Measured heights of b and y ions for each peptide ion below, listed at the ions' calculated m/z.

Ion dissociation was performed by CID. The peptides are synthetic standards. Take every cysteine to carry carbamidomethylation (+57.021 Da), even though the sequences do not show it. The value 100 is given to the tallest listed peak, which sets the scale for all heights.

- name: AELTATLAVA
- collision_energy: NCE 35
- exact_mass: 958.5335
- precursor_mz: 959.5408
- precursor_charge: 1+
|m/z|Height|label|
|---:|---:|---:|
|314.171|1|b3|
|415.219|1|b4|
|474.292|1|y5|
|486.256|2|b5|
|545.329|1|y6|
|587.304|4|b6|
|646.377|2|y7|
|700.388|11|b7|
|759.461|2|y8|
|771.425|27|b8|
|870.493|100|b9|
|888.504|5|y9|

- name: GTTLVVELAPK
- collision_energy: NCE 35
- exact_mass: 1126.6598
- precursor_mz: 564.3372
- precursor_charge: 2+
|m/z|Height|label|
|---:|---:|---:|
|159.076|1|b2|
|244.166|72|y2|
|260.124|2|b3|
|279.168|1|y5^2|
|315.203|68|y3|
|328.703|1|y6^2|
|373.208|16|b4|
|378.237|1|y7^2|
|428.287|18|y4|
|434.779|1|y8^2|
|472.277|45|b5|
|485.303|20|y9^2|
|535.826|6|y10^2|
|557.329|20|y5|
|571.345|9|b6|
|656.398|94|y6|
|700.388|11|b7|
|755.466|63|y7|
|813.472|67|b8|
|868.550|12|y8|
|884.509|100|b9|
|969.598|6|y9|
|981.562|2|b10|

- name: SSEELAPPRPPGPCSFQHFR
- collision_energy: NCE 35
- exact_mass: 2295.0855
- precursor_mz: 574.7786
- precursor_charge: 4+
|m/z|Height|label|
|---:|---:|---:|
|175.071|1|b2|
|175.119|1|y1|
|230.127|1|y3^2|
|245.463|1|y5^3|
|274.473|1|y6^3|
|294.156|1|y4^2|
|304.114|1|b3|
|322.187|1|y2|
|360.168|1|y8^3|
|379.175|1|y9^3|
|411.206|1|y6^2|
|411.526|1|y10^3|
|433.157|2|b4|
|443.877|1|y11^3|
|459.246|1|y3|
|484.246|1|b9^2|
|491.222|1|y7^2|
|528.261|4|y13^3|
|532.772|1|b10^2|
|546.241|6|b5|
|560.612|100|y14^3|
|568.259|2|y9^2|
|581.299|2|b11^2|
|584.291|23|y15^3|
|587.305|1|y4|
|609.809|1|b12^2|
|616.785|1|y10^2|
|617.278|8|b6|
|621.986|9|y16^3|
|658.336|1|b13^2|
|658.976|5|b18^3|
|665.000|13|y17^3|
|665.311|13|y11^2|
|707.999|11|b19^3|
|708.014|11|y18^3|
|714.330|1|b7|
|734.373|1|y5|
|737.025|2|y19^3|
|738.351|1|b14^2|
|743.362|1|y12^2|
|781.867|1|b15^2|
|791.888|11|y13^2|
|811.383|1|b8|
|821.405|1|y6|
|840.415|7|y14^2|
|855.401|1|b16^2|
|875.933|2|y15^2|
|919.431|1|b17^2|
|932.475|1|y16^2|
|967.484|1|b9|
|981.436|1|y7|
|1061.494|1|b19^2|
|1061.518|1|y18^2|
|1064.537|1|b10|
|1078.489|1|y8|

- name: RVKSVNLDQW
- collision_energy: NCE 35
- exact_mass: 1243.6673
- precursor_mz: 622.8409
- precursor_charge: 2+
|m/z|Height|label|
|---:|---:|---:|
|205.097|5|y1|
|256.177|9|b2|
|333.156|21|y2|
|384.272|15|b3|
|399.253|6|b7^2|
|448.183|15|y3|
|456.767|32|b8^2|
|471.304|8|b4|
|495.256|7|y8^2|
|520.796|57|b9^2|
|561.267|7|y4|
|570.372|24|b5|
|675.310|6|y5|
|684.415|19|b6|
|774.378|2|y6|
|797.499|35|b7|
|861.410|4|y7|
|912.526|100|b8|
|989.505|3|y8|
|1040.585|11|b9|
|1088.573|1|y9|

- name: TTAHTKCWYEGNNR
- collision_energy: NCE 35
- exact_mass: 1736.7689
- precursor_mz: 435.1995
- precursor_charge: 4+
|m/z|Height|label|
|---:|---:|---:|
|145.085|1|y2^2|
|175.119|3|y1|
|202.106|1|y3^2|
|203.103|4|b2|
|206.103|1|b4^2|
|214.119|1|b6^3|
|230.617|3|y4^2|
|256.627|1|b5^2|
|274.140|1|b3|
|289.162|4|y2|
|295.138|1|y5^2|
|320.674|1|b6^2|
|376.670|1|y6^2|
|383.843|11|b9^3|
|403.205|6|y3|
|411.199|13|b4|
|426.857|100|b10^3|
|443.200|2|y10^3|
|445.864|1|b11^3|
|460.226|31|y4|
|469.709|1|y7^2|
|483.879|2|b12^3|
|493.729|1|b8^2|
|512.565|37|y12^3|
|521.893|2|b13^3|
|546.248|21|y13^3|
|549.725|23|y8^2|
|575.261|5|b9^2|
|589.269|18|y5|
|613.772|1|y9^2|
|639.782|4|b10^2|
|664.296|2|y10^2|
|668.293|2|b11^2|
|732.826|1|y11^2|
|752.332|1|y6|
|768.344|1|y12^2|
|800.372|1|b7|
|938.411|1|y7|

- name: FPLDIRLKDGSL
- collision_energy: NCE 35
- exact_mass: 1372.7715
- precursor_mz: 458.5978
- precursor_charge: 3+
|m/z|Height|label|
|---:|---:|---:|
|132.102|1|y1|
|219.134|1|y2|
|245.128|5|b2|
|260.142|1|y5^2|
|276.155|1|y3|
|358.213|1|b3|
|371.716|1|b6^2|
|391.182|1|y4|
|394.735|2|y7^2|
|428.258|1|b7^2|
|451.277|100|y8^2|
|473.239|41|b4|
|508.790|3|y9^2|
|519.277|1|y5|
|549.819|2|b9^2|
|565.332|49|y10^2|
|578.330|1|b10^2|
|586.324|2|b5|
|613.859|34|y11^2|
|632.361|1|y6|
|742.425|1|b6|
|788.462|1|y7|
|855.509|1|b7|
|901.547|1|y8|
|1016.573|1|y9|

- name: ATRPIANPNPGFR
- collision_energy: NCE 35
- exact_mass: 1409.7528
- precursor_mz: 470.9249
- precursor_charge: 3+
|m/z|Height|label|
|---:|---:|---:|
|161.597|1|y2^2|
|165.100|1|b3^2|
|173.092|1|b2|
|175.119|1|y1|
|190.108|1|y3^2|
|238.634|10|y4^2|
|270.169|1|b5^2|
|295.656|1|y5^2|
|305.687|2|b6^2|
|322.187|1|y2|
|329.193|1|b3|
|344.182|100|y6^2|
|362.709|31|b7^2|
|379.209|4|y3|
|401.204|7|y7^2|
|411.235|6|b8^2|
|426.246|1|b4|
|436.722|1|y8^2|
|468.257|1|b9^2|
|476.262|70|y4|
|493.264|1|y9^2|
|516.783|1|b10^2|
|539.330|3|b5|
|541.791|1|y10^2|
|545.294|2|b11^2|
|590.305|5|y5|
|610.367|7|b6|
|618.828|1|b12^2|
|619.841|2|y11^2|
|670.365|1|y12^2|
|687.357|20|y6|
|724.410|58|b7|
|801.400|1|y7|
|821.463|1|b8|
|872.437|1|y8|
|935.506|3|b9|